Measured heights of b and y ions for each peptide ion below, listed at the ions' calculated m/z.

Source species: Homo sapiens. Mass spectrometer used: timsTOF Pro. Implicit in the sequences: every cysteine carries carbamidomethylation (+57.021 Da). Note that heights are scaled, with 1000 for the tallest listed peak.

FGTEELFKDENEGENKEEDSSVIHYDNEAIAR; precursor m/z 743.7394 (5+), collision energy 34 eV
306.145 (390) (b(3)+)
359.240 (360) (y(3)+)
430.277 (610) (y(4)+)
544.760 (838) (y(9)++)
564.230 (544) (b(5)+)
650.836 (427) (y(11)++)
655.799 (647) (b(11)++)
673.363 (316) (y(6)+)
677.314 (846) (b(6)+)
737.868 (978) (y(13)++)
788.390 (596) (y(7)+)
859.903 (1000) (y(15)++)
870.373 (699) (b(15)++)
924.424 (272) (y(16)++)
951.453 (574) (y(8)+)
952.477 (287) (b(8)+)
1045.493 (507) (y(18)++)
1088.512 (544) (y(9)+)
1138.525 (500) (y(20)++)
1164.493 (588) (b(20)++)
1300.664 (485) (y(11)+)
1387.696 (213) (y(12)+)
1446.150 (404) (y(25)++)

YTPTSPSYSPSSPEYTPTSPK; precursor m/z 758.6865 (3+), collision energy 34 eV
244.166 (204) (y(2)+)
265.118 (481) (b(2)+)
265.153 (619) (y(5)++)
331.198 (431) (y(3)+)
432.245 (354) (y(4)+)
461.729 (458) (y(8)++)
510.256 (1000) (y(9)++)
529.298 (542) (y(5)+)
550.251 (492) (b(5)+)
553.772 (437) (y(10)++)
630.346 (204) (y(6)+)
645.814 (597) (y(12)++)
647.304 (713) (b(6)+)
689.330 (470) (y(13)++)
734.336 (210) (b(7)+)
770.862 (298) (y(14)++)
793.409 (448) (y(7)+)
814.378 (431) (y(15)++)
897.399 (177) (b(8)+)
922.452 (298) (y(8)+)
956.944 (276) (y(18)++)
984.431 (337) (b(9)+)
1005.471 (481) (y(19)++)
1019.504 (497) (y(9)+)
1106.536 (470) (y(10)+)
1193.568 (50) (y(11)+)
1255.548 (99) (b(12)+)

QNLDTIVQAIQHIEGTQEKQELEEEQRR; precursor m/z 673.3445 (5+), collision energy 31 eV
294.664 (675) (y(4)++)
356.193 (510) (b(3)+)
423.707 (458) (y(6)++)
471.220 (382) (b(4)+)
480.249 (956) (y(7)++)
544.770 (357) (y(8)++)
572.267 (344) (b(5)+)
608.799 (510) (y(9)++)
672.847 (611) (y(10)++)
685.352 (567) (b(6)+)
737.368 (586) (y(11)++)
801.398 (1000) (y(12)++)
846.406 (745) (y(6)+)
851.921 (637) (y(13)++)
880.432 (834) (y(14)++)
881.460 (57) (b(16)++)
944.953 (644) (y(15)++)
945.489 (573) (b(17)++)
1001.495 (745) (y(16)++)
1070.025 (758) (y(17)++)
1134.054 (338) (y(18)++)
1190.596 (57) (y(19)++)
1226.115 (478) (y(20)++)